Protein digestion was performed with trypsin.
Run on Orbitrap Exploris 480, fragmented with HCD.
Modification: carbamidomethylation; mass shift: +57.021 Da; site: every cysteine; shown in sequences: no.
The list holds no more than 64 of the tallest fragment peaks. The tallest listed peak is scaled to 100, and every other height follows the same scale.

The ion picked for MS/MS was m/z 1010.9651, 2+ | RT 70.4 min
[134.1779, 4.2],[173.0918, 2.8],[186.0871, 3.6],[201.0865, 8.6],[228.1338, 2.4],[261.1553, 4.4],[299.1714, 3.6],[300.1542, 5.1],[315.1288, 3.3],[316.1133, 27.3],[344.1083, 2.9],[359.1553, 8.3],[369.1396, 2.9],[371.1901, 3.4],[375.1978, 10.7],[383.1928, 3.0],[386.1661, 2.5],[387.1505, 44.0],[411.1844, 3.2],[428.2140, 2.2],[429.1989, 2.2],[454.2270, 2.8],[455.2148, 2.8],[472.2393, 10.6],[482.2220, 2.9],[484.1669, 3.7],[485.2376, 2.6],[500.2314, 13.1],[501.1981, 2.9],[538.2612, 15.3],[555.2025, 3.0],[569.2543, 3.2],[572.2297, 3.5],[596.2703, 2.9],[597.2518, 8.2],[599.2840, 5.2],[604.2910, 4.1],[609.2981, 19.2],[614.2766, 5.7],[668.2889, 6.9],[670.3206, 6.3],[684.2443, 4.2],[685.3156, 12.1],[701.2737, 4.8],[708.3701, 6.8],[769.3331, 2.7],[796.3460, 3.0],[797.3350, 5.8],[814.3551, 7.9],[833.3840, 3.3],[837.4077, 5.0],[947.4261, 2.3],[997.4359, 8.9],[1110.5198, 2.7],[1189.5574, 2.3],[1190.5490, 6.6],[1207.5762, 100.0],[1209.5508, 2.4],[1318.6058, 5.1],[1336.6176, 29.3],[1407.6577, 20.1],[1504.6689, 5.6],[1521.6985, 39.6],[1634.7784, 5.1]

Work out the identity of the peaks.
y(2)+ +NK	261.16
y(3)+ +N	375.20
y(4)+ +Y	538.26
y(5)+ +A	609.30
y(6)+ +V	708.37
y(7)+ +E	837.41
y(8)+ +C	997.44
y(9)+ +L	1110.52
y(10)+ +P	1207.58
y(10)++	604.29
y(11)+ +E	1336.62
y(12)+ +A	1407.66
y(13)+ +N	1521.70
y(14)+ +I	1634.78
b(2)+ +AE	201.09
b(3)+ +D	316.11
b(4)+ +A	387.15
b(5)+ +I	500.23
b(6)+ +N	614.28
b(7)+ +A	685.32
b(8)+ +E	814.36
y(10)-H2O+	1189.56
y(10)-NH3+	1190.55
y(11)-H2O+	1318.61
y(13)-NH3+	1504.67
b(4)-H2O+	369.14
b(5)-H2O+	482.22
b(6)-H2O+	596.27
b(6)-NH3+	597.25
b(7)-NH3+	668.29
b(8)-H2O+	796.35
b(8)-NH3+	797.34
a(2)+	173.09
a(4)+	359.16
a(5)+	472.24
internal NA	186.09
internal IN	228.13
internal AIN	299.17
internal DAI	300.15
internal NAE	315.13
internal INAE	428.21
internal EDAI	429.20
internal PLCEV	599.28
internal PLCEVA	670.32

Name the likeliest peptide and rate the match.
AEDAINAEPLCEVAYNNK
Probability correct: 0.99

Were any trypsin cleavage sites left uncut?
No missed sites.

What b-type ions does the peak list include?
b2, b3, b4, b5, b6, b7 and b8.